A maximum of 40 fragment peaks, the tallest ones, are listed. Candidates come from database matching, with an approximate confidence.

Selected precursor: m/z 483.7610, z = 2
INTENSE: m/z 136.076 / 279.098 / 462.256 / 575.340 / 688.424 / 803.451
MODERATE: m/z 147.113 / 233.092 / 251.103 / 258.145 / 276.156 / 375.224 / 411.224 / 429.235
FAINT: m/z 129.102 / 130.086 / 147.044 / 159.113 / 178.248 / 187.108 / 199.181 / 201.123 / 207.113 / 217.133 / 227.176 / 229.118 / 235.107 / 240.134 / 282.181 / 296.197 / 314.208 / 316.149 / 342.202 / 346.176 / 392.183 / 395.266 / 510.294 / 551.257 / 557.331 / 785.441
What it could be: {"YDILSVEK": "99%"}
Modifications: none
Theoretical neutral mass: 965.5070 Da
Explained intensity: 86%
Bond coverage: 7 of 7
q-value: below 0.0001
Peak identities:
129.10	y1-H2O+
130.09	y1-NH3+
136.08	Y immonium
147.11	y1+
159.11	internal-SV-CO
187.11	internal-SV
199.18	internal-IL-CO
201.12	internal-LS
227.18	internal-IL
229.12	internal-DI
251.10	a2+
258.15	y2-H2O+
276.16	y2+
279.10	b2+
296.20	internal-ILS-H2O
314.21	internal-ILS
316.15	internal-SVE
342.20	internal-DIL
375.22	y3+
392.18	b3+
429.24	internal-DILS
462.26	y4+
557.33	y5-H2O+
575.34	y5+
688.42	y6+
785.44	y7-H2O+
803.45	y7+

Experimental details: The sample analysed here came from Moorella thermoacetica ATCC 39073. The sample: strain: ATCC 39073. Digestion: trypsin. Spectra from Orbitrap Fusion Lumos, fragmentation method HCD.